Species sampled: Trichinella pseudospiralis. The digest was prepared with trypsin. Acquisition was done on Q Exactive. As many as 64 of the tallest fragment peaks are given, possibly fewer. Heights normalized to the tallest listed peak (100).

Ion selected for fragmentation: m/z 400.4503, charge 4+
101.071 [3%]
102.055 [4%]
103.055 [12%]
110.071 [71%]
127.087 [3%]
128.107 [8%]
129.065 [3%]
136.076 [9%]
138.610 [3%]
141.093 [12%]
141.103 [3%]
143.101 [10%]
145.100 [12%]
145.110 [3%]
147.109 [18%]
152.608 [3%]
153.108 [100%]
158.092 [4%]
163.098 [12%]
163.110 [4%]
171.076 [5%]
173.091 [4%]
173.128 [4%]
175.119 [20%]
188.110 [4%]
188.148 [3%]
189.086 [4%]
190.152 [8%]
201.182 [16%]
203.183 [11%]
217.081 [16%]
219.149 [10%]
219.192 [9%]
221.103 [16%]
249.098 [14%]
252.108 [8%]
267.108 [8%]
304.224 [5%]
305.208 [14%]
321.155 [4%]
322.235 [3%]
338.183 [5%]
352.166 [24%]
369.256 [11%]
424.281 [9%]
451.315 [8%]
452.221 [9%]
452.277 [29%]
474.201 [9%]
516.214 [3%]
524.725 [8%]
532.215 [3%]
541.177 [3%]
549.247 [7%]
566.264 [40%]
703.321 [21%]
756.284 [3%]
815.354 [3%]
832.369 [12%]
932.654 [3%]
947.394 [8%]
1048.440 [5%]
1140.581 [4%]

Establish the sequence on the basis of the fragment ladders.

Taking the precursor at m/z 400.4503 with its charge of 4+, we get a neutral mass of 1597.772 Da.

y ladder (C-terminus first), start = water + proton (19.018):
y1 175.119: +156.101 = R
y2 338.183: +163.064 = Y
y3 452.221: +114.038 = N
y4 566.264: +114.043 = N
y5 703.321: +137.057 = H
y6 832.369: +129.048 = E
y7 947.394: +115.025 = D
y8 1048.440: +101.046 = T
The gap from the last y ion to the whole peptide (MH+) is 550.34, which corresponds to possibly F + V, after taking off the terminal +304.21 (order not shown)

The steps fix <gap 550.34>TDEHNNYR, where a mass stands for residues that they leave open.

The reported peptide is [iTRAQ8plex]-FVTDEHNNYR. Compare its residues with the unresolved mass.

550.34 = [iTRAQ8plex]-FV (calculated 550.342)
Calculated mass 1597.779 Da; observed 1597.772 Da.

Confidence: 99%
Marked peaks: 175.12: y1 | 338.18: y2 | 452.22: y3 | 566.26: y4 | 703.32: y5 | 352.17: y5++ | 832.37: y6 | 947.39: y7 | 474.20: y7++ | 1048.44: y8 | 524.73: y8++ | 452.28: b1 | 158.09: y1-NH3 | 321.16: y2-NH3 | 549.25: y4-NH3 | 516.21: y8-NH3++ | 424.28: a1 | 189.09: internal TD-CO | 217.08: internal TD | 249.10: internal EH-H2O | 252.11: internal HN | 267.11: internal EH | 102.06: imm(E) | 110.07: imm(H) | 136.08: imm(Y)